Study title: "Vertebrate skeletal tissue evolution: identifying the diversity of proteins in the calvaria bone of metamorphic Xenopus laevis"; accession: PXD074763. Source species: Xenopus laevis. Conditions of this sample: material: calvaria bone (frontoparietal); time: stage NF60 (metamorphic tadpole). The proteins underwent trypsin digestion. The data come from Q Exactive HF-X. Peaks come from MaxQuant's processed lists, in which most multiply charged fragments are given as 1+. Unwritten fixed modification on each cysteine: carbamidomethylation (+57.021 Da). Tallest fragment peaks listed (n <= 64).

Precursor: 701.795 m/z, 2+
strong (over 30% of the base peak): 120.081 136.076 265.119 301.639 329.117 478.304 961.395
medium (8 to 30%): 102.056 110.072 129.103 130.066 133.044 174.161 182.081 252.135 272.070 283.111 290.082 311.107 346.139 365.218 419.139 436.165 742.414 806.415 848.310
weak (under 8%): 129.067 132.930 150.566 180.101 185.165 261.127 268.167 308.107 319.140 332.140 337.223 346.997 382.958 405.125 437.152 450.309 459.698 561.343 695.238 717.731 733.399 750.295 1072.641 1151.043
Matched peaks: 182.08 y1 +Y; 329.12 y2 +M[Oxidation]; 806.42 y7; 290.08 b2 +EC; 437.15 b3 +F; 848.31 b7; 961.40 b8 +L; 265.12 y2-CH4SO; 311.11 y2-H2O; 742.41 y7-CH4SO; 272.07 b2-H2O; 419.14 b3-H2O; 102.06 a1; 252.14 int. PPG; 268.17 int. PGL; 365.22 int. PPGL; 478.30 int. PPGLI; 120.08 immonium F; 133.04 immonium C(cam); 136.08 immonium Y
Best match: ECFCPPGLIM[Oxidation]Y, 0.99
Mods: oxidation on M10
Molecular formula: C62H91N13O18S3
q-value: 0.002
Measured neutral mass: 1401.575 Da
Cleavage: one end was not made by the enzyme
Order not shown by the fragments: E1-C2, P5-G7